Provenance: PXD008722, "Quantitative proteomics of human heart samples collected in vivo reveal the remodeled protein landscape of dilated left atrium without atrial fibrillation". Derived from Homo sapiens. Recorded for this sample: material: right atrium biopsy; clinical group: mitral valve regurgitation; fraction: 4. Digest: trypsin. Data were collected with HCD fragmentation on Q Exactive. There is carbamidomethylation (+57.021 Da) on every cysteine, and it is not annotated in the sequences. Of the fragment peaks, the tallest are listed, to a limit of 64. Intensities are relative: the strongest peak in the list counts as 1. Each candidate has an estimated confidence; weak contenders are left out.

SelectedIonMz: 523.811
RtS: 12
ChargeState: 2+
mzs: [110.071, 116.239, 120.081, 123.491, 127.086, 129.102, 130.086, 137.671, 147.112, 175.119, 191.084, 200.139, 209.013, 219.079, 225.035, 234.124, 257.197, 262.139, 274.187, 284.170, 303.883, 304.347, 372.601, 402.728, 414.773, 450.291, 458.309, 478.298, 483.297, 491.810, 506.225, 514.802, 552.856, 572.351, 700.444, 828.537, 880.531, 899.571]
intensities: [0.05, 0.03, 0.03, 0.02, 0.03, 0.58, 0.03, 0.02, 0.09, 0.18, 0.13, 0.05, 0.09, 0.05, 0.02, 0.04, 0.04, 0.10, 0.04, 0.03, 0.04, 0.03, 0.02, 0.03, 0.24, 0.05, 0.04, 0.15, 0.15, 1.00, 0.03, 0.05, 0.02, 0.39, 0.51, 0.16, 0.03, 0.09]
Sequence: M[Oxidation]AKKNAIVR
Conf.: 99%
Chemical formula: C44H83N15O12S
Backbone bonds with an ion: 7 of 8
Precursor neutral mass: 1045.607 Da
Residues the ladder does not order: A6-I7
What each peak is: 175.119 [y1], 274.187 [y2], 458.309 [y4], 572.351 [y5], 700.444 [y6], 828.537 [y7], 414.773 [y7++], 899.571 [y8], 450.291 [y8++], 219.079 [b2], 191.084 [a2], 491.810 [parent-CH4SO++], 514.802 [parent-H2O++], 200.139 [int AK], 257.197 [int KK]